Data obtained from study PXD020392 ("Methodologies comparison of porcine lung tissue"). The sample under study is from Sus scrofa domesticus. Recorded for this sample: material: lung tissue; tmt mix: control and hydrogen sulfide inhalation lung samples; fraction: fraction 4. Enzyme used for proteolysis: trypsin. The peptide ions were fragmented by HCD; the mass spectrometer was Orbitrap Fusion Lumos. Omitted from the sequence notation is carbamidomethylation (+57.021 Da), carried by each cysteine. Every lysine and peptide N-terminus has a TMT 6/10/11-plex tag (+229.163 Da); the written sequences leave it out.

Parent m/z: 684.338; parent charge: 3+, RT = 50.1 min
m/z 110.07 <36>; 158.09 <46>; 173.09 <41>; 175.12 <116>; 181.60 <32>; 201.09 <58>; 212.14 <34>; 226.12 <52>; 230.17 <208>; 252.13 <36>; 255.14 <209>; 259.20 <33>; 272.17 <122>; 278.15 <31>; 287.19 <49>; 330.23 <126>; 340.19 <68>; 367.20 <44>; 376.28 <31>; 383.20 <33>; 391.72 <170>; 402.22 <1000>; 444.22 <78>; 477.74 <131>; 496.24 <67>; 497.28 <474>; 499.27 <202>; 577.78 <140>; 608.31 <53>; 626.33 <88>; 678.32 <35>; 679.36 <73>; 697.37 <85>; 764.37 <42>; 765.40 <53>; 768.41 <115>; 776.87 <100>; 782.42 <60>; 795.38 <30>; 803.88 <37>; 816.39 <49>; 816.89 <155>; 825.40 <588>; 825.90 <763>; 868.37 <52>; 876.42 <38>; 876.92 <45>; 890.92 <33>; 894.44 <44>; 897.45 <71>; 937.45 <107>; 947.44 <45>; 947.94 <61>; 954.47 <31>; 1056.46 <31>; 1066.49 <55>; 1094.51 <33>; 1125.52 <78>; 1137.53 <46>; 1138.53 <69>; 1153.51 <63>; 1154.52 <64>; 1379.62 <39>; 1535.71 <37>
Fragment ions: 175.12 [y1 +R]; 272.17 [y2 +P]; 497.28 [y4 +PQ]; 626.33 [y5 +E]; 782.42 [y6 +R]; 391.72 [y6(2+)]; 954.47 [y8 +GD]; 477.74 [y8(2+)]; 577.78 [y10(2+) +AE]; 776.87 [y14(2+)]; 825.40 [y15(2+) +P]; 287.19 [b1 +G]; 402.22 [b2 +D]; 499.27 [b3 +P]; 697.37 [b5 +PT]; 768.41 [b6 +A]; 897.45 [b7 +E]; 158.09 [y1-NH3]; 255.14 [y2-NH3]; 383.20 [y3-NH3]; 608.31 [y5-H2O]; 765.40 [y6-NH3]; 937.45 [y8-NH3]; 1066.49 [y9-NH3]; 1137.53 [y10-NH3]; 1535.71 [y14-NH3]; 816.39 [y15-H2O(2+)]; 816.89 [y15-NH3(2+)]; 679.36 [b5-H2O]; 259.20 [a1]; 173.09 [internal-TA]; 201.09 [internal-AE]; 226.12 [internal-PQ]; 367.20 [internal-PPTA]; 496.24 [internal-PPTAE]; 230.17 [tag ion]; 825.90 [y15(2+) iso1]
Suggested sequence: GDPPTAEAEGDREPQPR 99%
PTMs: only the fixed ones
Formula: C82[13C]4H136N25[15N]O32
Calculated monoisotopic mass: 2049.9919 Da
Share of listed intensity explained: 81%
Bonds covered: 12 of 16
Precursor neutral mass: 2049.992 Da